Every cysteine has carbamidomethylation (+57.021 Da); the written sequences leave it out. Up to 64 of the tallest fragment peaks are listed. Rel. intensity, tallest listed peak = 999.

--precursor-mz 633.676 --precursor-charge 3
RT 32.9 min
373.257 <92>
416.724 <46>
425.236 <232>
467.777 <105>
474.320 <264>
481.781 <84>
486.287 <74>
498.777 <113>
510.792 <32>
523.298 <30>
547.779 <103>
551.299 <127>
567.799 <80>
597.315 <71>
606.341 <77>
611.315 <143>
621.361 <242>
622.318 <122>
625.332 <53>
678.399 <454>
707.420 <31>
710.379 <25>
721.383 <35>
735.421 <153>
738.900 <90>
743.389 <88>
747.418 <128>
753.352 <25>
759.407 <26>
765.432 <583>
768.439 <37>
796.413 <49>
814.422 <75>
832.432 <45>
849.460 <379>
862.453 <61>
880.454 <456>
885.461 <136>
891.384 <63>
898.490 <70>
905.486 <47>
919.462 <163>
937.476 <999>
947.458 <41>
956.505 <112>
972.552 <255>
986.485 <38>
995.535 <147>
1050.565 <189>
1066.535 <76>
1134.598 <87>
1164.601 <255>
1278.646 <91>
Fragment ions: y3 373.257; b8-NH3 2+ 416.724; b8 2+ 425.236; b9 2+ 481.781; a5 523.298; b5 551.299; b11 2+ 567.799; b12 2+ 611.315; y5 621.361; y6 678.399; a7 707.420; b7 735.421; y14 2+ 743.389; y7-H2O 747.418; y7 765.432; b8-NH3 832.432; b8 849.460; y8-H2O 862.453; y8 880.454; y9-H2O 919.462; y9 937.476; y10 1050.565; b11 1134.598; y11 1164.601; b13 1278.646
Top hit: DKGLHAINLGDSGFTVVR
P(correct): 99%
Other possibilities: none close
Formula: C83H135N25O26; Calculated monoisotopic mass: 1898.0010 Da; Share of listed intensity explained: 69%

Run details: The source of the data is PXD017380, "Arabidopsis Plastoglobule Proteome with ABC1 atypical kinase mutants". The origin of the sample is Arabidopsis thaliana. Enzyme used for proteolysis: trypsin. Recorded on Q Exactive.